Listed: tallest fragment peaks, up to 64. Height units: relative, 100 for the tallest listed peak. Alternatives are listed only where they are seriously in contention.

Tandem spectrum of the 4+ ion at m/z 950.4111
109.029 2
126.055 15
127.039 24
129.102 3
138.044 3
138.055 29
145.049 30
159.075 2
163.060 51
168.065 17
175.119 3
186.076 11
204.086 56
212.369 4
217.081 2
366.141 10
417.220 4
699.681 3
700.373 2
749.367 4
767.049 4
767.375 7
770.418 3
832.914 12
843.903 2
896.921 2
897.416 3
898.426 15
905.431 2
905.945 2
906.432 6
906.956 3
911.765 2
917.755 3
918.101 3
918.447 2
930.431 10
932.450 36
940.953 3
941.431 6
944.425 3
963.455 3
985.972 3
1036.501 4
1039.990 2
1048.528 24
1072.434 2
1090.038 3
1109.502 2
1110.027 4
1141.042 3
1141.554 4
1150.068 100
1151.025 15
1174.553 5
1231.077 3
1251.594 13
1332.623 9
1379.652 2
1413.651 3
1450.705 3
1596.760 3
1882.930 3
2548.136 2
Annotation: 175.119 (y1); 417.220 (y3); 930.431 (y8); 1379.652 (y12); 1450.705 (y13); 832.914 (y15++); 906.432 (y16++); 963.455 (y17++); 700.373 (b7-NH3); 138.055 (ox HexNAc fragment); 168.065 (ox HexNAc-2H2O); 186.076 (ox HexNAc-H2O); 204.086 (ox HexNAc); 366.141 (ox HexHexNAc); 767.049 (Y1+++); 1048.528 (Y0++); 1150.068 (Y1++); 1251.594 (Y2++); 1332.623 (Y3++); 1413.651 (Y4++); 159.075 (int(SA))
Putative peptide: LGN[+1702.5813]FTLAYSAKPETADNQR (confidence 90%)
PTMs: an N-glycan of composition HexNAc2Hex8 on N3
Formula: C155H248N28O81
Calculated mass: 3797.6148 Da
Intensity explained: 52%
Backbone bonds with an ion: 8 of 18
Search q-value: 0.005
Observed mass: 3797.615 Da

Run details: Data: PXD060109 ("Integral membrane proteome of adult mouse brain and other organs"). This sample is of Mus musculus origin. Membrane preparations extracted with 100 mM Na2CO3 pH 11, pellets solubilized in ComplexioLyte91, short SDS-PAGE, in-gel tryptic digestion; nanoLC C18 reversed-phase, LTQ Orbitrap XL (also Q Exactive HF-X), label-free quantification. Conditions of this sample: genotype: wild type; material: skeletal muscle; extract: integral membrane fraction (carbonate-extracted); time: adult. Protease: trypsin.